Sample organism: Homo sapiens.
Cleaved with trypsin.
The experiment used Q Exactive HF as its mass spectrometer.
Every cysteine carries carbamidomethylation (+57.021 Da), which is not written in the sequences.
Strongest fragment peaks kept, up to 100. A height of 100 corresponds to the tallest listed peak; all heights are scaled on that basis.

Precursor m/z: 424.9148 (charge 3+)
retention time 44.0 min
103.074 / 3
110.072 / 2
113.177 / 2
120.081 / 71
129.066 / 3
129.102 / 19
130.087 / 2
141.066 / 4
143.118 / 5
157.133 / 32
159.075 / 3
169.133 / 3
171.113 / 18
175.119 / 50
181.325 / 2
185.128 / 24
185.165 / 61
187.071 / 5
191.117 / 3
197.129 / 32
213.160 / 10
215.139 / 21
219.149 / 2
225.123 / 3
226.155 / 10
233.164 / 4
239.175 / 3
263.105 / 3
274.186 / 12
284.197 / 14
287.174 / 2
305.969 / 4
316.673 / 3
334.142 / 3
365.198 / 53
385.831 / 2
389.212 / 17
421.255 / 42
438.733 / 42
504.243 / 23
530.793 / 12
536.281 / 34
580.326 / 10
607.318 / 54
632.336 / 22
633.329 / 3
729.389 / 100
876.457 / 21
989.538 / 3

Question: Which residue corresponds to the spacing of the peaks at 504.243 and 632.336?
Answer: A gap of 128.093 fits lysine (K), residue mass 128.095.

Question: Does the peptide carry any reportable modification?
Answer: No, none.

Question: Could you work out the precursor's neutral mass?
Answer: The calculation (m/z − 1.00728) × 3 returns 1271.723 Da.

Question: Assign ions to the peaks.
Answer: 175.119 (y1+); 389.212 (y3+); 504.243 (y4+); 632.336 (y5+); 316.673 (y5++); 729.389 (y6+); 365.198 (y6++); 876.457 (y7+); 438.733 (y7++); 989.538 (y8+); 530.793 (y9++); 580.326 (y10++); 213.160 (b2+); 284.197 (b3+); 185.165 (a2+); 143.118 (internal VA-CO); 157.133 (internal AL-CO); 171.113 (internal VA); 185.128 (internal AL); 226.155 (internal PK); 120.081 (immonium F)

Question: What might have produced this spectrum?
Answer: IVALFPKDVDR
Conf.: 0.99
Next best: n/a

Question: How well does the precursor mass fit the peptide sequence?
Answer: Compared with the calculated m/z (424.9152), the error amounts to -0.9 ppm.